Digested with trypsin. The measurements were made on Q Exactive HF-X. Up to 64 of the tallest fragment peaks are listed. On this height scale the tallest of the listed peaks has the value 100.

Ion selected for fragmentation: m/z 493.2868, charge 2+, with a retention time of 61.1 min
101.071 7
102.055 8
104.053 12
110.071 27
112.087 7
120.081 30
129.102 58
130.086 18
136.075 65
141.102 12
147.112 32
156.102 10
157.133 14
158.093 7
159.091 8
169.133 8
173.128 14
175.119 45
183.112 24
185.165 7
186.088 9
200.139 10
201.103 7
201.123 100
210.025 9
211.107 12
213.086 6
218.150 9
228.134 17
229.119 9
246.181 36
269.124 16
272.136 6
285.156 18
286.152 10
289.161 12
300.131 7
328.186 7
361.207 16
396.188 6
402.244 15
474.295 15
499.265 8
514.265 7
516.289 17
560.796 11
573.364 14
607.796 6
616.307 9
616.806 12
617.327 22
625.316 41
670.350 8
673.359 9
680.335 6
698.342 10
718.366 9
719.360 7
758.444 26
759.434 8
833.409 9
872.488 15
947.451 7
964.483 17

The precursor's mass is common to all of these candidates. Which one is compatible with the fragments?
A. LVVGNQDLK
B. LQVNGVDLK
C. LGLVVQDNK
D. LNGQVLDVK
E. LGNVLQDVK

Answer: D

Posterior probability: 99%
Peak assignments: Imm-Q = 101.071, y1-H2O = 129.102, y1-NH3 = 130.086, y1 = 147.112, a2 = 200.139, b2-NH3 = 211.107, b2 = 228.134, y2 = 246.181, b3 = 285.156, int(NGQ) = 300.131, int(VLD) = 328.186, y3 = 361.207, b4-NH3 = 396.188, y4 = 474.295, y5 = 573.364, y7 = 758.444, y8 = 872.488